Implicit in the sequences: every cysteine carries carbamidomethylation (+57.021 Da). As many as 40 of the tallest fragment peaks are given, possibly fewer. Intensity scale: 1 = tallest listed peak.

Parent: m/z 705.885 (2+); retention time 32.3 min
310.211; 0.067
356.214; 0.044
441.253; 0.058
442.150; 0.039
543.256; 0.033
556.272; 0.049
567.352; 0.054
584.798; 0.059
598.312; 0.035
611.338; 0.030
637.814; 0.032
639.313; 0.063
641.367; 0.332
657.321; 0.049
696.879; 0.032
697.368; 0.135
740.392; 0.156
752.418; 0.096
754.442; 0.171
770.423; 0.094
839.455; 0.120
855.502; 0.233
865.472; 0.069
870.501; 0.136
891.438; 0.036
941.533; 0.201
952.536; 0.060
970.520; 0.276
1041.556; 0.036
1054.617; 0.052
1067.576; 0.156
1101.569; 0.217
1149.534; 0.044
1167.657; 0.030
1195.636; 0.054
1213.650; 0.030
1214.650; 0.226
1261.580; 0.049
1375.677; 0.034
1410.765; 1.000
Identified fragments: 1410.765 -> precursor, 641.367 -> y(6), 970.520 -> y(9), 855.502 -> y(8), 1214.650 -> y(11), 1101.569 -> y(10), 754.442 -> y(7), 697.368 -> precursor-17^2, 770.423 -> b(7), 310.211 -> b(3), 639.313 -> b(6)-18, 952.536 -> y(9)-18, 441.253 -> b(4), 657.321 -> b(6), 556.272 -> b(5), 696.879 -> precursor-18^2
What it could be: {"PVLMDTLPVNGVR": "99%"}
Modified residues: none | Calculated monoisotopic mass: 1409.7701 Da | Measured neutral mass: 1409.755 Da | Stretches of unproven order: P1-V2, P8-R13

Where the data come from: The sample under study is from Periconia digitata. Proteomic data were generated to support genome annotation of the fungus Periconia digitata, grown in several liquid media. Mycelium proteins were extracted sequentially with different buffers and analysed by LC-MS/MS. Recorded for this sample: strain: Y3 (CNCM I-4278); material: mycelium. The protein sample was treated with trypsin for digestion. The mass spectrometer was timsTOF Pro.